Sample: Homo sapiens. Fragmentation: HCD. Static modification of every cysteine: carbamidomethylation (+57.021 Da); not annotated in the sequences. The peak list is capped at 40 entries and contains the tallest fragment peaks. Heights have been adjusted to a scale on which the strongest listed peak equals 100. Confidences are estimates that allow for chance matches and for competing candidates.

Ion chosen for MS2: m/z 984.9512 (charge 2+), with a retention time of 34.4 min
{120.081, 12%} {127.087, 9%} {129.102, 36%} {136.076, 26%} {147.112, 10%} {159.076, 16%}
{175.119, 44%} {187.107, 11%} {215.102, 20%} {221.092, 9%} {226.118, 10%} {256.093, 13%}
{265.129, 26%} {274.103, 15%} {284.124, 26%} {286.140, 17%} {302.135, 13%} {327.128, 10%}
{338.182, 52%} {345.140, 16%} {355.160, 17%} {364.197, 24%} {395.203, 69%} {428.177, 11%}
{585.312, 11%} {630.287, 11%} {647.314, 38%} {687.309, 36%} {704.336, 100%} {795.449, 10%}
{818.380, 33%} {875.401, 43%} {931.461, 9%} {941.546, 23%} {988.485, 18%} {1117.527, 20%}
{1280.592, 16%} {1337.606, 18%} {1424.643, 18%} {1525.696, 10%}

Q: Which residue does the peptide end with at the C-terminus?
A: G, that is, glycine.

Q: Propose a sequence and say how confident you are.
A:
1. VDSAATSGYEIGNPPDYRG (very strong)

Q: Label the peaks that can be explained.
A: y3 +YRG (395.20), y6 +PPD (704.34), y7 +N (818.38), y8 +G (875.40), y9 +I (988.49), y10 +E (1117.53), y11 +Y (1280.59), y12 +G (1337.61), y13 +S (1424.64), y14 +T (1525.70), b2 +VD (215.10), b3 +S (302.14), y6-NH3 (687.31), b3-H2O (284.12), b4-H2O (355.16), a2 (187.11), int. SA (159.08), int. GY (221.09), int. DSA-H2O (256.09), int. DSA (274.10), int. DSAA (345.14), immonium Y (136.08)